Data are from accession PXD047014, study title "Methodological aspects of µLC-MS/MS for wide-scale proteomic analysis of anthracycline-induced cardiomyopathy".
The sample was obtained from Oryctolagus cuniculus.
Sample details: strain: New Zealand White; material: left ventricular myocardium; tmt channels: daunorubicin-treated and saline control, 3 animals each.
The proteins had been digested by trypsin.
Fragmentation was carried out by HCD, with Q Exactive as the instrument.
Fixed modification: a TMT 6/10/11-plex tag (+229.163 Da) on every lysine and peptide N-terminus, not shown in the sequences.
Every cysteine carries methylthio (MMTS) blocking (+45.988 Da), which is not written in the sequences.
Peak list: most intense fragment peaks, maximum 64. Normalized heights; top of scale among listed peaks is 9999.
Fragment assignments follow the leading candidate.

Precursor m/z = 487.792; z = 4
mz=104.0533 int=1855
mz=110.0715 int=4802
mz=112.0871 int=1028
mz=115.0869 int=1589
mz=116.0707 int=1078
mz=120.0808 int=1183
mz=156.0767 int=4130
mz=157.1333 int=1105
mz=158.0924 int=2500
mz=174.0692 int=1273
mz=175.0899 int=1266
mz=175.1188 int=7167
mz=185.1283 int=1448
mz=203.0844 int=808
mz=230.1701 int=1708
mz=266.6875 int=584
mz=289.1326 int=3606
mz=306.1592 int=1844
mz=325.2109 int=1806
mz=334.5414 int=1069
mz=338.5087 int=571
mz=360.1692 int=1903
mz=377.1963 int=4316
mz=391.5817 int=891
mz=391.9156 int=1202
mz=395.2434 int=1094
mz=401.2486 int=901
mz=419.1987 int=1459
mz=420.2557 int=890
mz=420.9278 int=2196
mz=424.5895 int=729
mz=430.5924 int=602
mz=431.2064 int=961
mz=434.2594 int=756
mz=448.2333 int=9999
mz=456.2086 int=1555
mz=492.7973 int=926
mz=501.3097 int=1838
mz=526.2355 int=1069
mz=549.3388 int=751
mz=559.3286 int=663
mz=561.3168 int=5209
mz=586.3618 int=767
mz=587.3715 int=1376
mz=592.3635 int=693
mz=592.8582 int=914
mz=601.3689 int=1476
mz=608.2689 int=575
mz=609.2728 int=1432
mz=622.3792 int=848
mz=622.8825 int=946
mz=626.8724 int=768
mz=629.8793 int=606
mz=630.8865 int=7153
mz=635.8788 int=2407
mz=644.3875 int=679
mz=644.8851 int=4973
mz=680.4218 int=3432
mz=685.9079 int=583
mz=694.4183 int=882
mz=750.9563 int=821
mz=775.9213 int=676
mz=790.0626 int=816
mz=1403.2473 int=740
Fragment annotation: imm. M 104.0533 | imm. R-17 112.0871 | int LA-28 157.1333 | y1-17 158.0924 | int AM-28 175.0899 | y1 175.1188 | int LA 185.1283 | int AM 203.0844 | cleaved tag 230.1701 | y2-17 289.1326 | y2 306.1592 | b4(3+) 334.5414 | y3-17 360.1692 | y3 377.1963 | b6(3+) 401.2486 | y4-17 431.2064 | y4 448.2333 | b4-17(2+) 492.7973 | b4(2+) 501.3097 | b5-17(2+) 549.3388 | y5 561.3168 | b6-18(2+) 592.3635 | b6-17(2+) 592.8582 | b6(2+) 601.3689 | b7-18(2+) 635.8788 | b7(2+) 644.8851 | b8-17(2+) 685.9079 | b8(2+) 694.4183 | b9(2+) 750.9563
Suggested sequence: KREELSSVLAAMR (99%)
Chemical formula: C78[13C]8H152N22[15N]2O24S; Explained intensity: 56%; Neutral mass: 1947.139 Da; Residues the ladder does not order: K1-E4, L5-S6